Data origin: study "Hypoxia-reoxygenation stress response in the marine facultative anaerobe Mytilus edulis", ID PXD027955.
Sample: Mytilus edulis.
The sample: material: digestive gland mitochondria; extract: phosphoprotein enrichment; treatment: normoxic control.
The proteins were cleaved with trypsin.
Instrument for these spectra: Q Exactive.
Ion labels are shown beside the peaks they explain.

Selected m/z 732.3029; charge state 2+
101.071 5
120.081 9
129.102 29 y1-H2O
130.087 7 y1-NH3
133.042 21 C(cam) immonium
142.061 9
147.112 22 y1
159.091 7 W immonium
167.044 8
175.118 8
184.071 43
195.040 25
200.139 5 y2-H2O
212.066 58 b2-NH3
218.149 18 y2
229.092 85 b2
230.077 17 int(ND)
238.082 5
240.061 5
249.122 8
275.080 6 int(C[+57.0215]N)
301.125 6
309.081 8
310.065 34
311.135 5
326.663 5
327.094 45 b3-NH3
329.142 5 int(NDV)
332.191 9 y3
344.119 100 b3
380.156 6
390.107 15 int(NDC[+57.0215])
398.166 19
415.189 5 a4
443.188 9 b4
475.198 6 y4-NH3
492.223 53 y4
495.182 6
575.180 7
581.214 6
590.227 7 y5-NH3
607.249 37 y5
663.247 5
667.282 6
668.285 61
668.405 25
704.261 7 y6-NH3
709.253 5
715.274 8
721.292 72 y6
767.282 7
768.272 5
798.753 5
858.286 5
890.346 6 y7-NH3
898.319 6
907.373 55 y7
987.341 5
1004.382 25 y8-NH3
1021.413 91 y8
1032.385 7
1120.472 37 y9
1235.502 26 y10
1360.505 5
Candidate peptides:
* NNDVNWNDC[+57.0215]NAK (secure, 99%)
Modifications: carbamidomethylation on C9; Explained intensity: 70%; Bond coverage: 10 of 11; Precursor neutral mass: 1462.591 Da